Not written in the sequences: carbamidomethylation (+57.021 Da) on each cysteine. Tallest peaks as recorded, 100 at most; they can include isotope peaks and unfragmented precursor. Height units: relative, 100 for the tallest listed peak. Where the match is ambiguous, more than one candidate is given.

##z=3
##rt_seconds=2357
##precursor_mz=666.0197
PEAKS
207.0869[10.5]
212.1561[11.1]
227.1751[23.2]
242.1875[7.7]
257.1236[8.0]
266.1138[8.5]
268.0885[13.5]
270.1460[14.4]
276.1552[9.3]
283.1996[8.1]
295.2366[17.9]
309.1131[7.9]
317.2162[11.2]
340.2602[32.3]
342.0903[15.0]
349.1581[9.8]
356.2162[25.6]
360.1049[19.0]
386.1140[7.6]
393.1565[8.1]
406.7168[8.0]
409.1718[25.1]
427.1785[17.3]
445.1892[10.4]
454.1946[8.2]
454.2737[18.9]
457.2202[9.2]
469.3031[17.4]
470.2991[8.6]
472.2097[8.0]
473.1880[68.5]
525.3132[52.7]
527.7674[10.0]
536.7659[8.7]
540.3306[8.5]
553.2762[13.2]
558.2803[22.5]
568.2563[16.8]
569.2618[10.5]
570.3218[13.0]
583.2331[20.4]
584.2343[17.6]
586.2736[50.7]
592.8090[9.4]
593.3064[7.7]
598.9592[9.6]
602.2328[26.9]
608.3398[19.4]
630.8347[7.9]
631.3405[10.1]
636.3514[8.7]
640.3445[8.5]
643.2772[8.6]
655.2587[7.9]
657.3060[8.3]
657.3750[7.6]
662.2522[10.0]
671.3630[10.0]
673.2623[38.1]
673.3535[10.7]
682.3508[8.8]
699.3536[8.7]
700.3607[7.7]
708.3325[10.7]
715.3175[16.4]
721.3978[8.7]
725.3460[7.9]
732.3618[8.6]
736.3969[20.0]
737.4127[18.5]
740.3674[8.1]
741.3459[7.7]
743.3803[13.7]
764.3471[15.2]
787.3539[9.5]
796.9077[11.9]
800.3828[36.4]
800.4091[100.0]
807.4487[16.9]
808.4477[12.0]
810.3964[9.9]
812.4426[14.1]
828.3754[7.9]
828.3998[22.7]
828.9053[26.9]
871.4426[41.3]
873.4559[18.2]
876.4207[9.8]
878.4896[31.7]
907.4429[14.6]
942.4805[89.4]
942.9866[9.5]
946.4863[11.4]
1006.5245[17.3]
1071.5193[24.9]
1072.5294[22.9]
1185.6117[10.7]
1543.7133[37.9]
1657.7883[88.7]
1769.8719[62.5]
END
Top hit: ILIIEDDLEAAGAM[Oxidation]AHGLK, 0.99
Formula: C87H146N22O29S; Calculated monoisotopic mass: 1995.0347 Da; Precursor mass error: +1.3 ppm; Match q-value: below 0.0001; Species: Caulobacter vibrioides; Measured neutral mass: 1995.037 Da
Fragment assignments:
b2	227.1751
y2-H2O	242.1875
y3	317.2162
b3	340.2602
internal-EDD-H2O	342.0903
internal-IIE	356.2162
internal-EDD	360.1049
internal-AM[Oxidation]AH	427.1785
y4	454.2737
internal-LIIE	469.3031
internal-IEDD	473.1880
y5	525.3132
y12++	592.8090
y12++ M+1	593.3064
y7	743.3803
y8	800.4091
y9-CH4SO	807.4487
y9-CH4SO M+1	808.4477
b7	812.4426
y16++	828.9053
y9	871.4426
y17-H2O++	876.4207
y10	942.4805
y11	1071.5193
y11 M+1	1072.5294
y15	1543.7133
y17	1769.8719

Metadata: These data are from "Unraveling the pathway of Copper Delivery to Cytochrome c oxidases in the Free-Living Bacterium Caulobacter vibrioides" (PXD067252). Source organism: Caulobacter vibrioides NA1000. Conditions of this sample: strain: NA1000; material: whole cells. Protein digestion was performed with trypsin. Instrument: timsTOF Pro.